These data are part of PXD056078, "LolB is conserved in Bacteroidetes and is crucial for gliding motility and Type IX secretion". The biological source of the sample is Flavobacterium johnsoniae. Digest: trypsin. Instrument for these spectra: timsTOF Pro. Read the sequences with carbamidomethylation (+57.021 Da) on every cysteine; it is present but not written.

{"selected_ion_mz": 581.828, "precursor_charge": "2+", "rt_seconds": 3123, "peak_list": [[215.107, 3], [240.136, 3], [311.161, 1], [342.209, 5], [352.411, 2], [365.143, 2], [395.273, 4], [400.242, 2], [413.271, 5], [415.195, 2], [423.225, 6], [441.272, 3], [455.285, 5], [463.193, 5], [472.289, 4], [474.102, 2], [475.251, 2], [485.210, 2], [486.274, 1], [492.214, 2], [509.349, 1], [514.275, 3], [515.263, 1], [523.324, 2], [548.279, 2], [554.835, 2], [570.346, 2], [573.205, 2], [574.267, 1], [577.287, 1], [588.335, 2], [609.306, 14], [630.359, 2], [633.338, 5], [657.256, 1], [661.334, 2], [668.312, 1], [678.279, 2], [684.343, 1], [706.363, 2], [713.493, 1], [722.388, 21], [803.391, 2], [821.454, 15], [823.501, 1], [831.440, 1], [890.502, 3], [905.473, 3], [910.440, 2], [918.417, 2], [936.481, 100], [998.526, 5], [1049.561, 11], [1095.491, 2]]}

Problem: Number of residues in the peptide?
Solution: 9 residues in total.

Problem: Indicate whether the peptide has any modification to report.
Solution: No, none to report.

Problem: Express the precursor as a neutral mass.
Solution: 1161.641 Da, which is the difference m/z − 1.00728 multiplied by 2.

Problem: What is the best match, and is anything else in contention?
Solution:
#1 LIDVLWFEK - 99%

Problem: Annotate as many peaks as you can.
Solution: 423.225 [y(3)]; 609.306 [y(4)]; 722.388 [y(5)]; 821.454 [y(6)]; 936.481 [y(7)]; 1049.561 [y(8)]; 342.209 [b(3)]; 441.272 [b(4)]; 998.526 [b(8)-18]

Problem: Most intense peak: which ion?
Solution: The ion y(7) accounts for m/z 936.481: the last 7 residues (DVLWFEK), charge 1+.

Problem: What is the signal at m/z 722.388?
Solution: m/z 722.388 represents y(5), namely the last 5 residues (LWFEK), charge 1+.

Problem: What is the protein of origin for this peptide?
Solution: Type II restriction enzyme (Fjoh_3075, A5FFC1), residues 308 to 316.